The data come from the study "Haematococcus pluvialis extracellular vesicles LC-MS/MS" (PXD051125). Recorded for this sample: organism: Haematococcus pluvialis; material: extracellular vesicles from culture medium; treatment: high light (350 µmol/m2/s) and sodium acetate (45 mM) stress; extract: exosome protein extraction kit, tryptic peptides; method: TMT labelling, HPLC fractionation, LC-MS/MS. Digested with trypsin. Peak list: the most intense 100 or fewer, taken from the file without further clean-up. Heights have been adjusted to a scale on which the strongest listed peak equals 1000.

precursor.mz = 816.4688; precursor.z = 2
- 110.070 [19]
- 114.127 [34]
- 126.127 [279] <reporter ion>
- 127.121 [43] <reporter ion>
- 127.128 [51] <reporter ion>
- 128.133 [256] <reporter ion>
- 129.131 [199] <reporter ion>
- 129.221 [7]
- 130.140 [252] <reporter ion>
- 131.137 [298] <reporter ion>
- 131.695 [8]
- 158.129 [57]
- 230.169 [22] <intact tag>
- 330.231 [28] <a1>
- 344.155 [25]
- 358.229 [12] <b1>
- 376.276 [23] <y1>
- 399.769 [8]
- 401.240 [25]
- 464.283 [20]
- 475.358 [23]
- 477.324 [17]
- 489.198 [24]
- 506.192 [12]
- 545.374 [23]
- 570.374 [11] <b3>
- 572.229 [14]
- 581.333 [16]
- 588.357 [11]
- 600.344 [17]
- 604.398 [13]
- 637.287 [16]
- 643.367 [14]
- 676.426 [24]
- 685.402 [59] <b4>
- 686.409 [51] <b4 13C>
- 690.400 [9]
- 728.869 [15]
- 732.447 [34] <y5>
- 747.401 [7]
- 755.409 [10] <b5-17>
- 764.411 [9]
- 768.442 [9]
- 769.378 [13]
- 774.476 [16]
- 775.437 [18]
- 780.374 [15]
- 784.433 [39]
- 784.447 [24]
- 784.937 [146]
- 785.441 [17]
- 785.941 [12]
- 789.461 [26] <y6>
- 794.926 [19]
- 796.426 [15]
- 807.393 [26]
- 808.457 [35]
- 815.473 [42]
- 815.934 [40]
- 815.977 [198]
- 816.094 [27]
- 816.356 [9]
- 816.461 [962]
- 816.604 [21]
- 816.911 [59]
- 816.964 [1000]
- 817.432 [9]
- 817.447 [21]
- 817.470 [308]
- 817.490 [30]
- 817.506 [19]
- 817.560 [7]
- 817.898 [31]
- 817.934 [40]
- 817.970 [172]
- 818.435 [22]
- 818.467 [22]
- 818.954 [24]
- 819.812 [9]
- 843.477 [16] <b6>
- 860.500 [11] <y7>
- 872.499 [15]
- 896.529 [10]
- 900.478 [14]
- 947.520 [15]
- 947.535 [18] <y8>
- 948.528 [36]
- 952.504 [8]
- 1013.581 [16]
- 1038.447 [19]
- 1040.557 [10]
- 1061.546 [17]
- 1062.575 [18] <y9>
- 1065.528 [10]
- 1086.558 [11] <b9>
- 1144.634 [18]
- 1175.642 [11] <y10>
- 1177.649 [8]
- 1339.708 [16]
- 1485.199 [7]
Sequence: (tmt)-QVLDSAGGEAVK(tmt) (99%)
Elemental formula: C65[13C]8H124N16[15N]2O23; Theoretical neutral mass: 1630.9296 Da; Bond coverage: 9 of 11; Protein match: Pyruvate kinase (HaLaN_06255, A0A699YWI2); Protein positions: 65-76; Order not shown by the fragments: G8-E9, A10-V11